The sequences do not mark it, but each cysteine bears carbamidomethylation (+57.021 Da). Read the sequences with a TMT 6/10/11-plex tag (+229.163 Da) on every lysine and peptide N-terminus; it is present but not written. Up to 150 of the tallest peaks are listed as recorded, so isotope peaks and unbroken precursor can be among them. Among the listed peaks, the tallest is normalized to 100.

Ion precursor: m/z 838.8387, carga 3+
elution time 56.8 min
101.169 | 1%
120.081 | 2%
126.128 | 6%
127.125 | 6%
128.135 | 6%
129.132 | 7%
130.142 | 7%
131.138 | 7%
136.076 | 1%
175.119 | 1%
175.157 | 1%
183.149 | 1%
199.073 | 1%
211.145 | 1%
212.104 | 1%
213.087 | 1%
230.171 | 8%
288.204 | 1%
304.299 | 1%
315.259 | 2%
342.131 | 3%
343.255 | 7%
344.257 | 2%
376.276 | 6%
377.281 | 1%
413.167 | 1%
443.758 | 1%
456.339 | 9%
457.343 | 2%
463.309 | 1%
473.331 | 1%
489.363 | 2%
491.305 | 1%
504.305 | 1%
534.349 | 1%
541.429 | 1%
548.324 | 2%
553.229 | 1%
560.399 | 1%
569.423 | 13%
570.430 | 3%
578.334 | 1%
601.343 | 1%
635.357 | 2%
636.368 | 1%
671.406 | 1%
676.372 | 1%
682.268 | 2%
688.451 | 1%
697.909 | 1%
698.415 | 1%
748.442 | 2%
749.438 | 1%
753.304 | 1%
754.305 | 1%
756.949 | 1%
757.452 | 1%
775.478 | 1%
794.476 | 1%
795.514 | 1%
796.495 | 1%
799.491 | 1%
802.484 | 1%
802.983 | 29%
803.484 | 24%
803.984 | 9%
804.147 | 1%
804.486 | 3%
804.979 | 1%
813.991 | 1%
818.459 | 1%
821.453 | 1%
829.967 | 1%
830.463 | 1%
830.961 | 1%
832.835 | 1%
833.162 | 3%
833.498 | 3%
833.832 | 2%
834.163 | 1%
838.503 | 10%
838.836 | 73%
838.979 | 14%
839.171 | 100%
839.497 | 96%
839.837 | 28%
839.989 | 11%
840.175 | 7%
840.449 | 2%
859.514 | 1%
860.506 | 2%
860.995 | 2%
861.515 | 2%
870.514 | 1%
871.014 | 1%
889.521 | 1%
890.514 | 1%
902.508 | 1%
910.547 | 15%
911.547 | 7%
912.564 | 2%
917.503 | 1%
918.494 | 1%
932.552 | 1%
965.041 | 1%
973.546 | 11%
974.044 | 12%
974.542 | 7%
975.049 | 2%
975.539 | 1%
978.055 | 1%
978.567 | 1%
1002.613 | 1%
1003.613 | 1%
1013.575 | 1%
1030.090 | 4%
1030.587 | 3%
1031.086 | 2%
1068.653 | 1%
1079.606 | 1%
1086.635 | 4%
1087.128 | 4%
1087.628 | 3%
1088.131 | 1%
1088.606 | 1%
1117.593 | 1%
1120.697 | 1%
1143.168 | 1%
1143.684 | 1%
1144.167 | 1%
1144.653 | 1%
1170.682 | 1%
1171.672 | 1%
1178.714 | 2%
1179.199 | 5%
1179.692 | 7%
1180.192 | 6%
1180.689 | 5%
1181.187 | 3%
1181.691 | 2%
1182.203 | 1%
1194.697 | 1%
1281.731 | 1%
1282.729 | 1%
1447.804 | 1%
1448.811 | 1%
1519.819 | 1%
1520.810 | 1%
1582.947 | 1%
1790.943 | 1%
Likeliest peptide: unknown
Neutral mass: 2513.494 Da

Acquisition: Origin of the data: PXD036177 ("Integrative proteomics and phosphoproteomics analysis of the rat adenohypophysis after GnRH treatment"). The biological source of the sample is Rattus norvegicus. Experimental condition: material: adenohypophysis; multiplexed conditions: negative control and GnRH (gonadorelin) treated. The protease here was trypsin. Data were collected with HCD fragmentation on Q Exactive HF.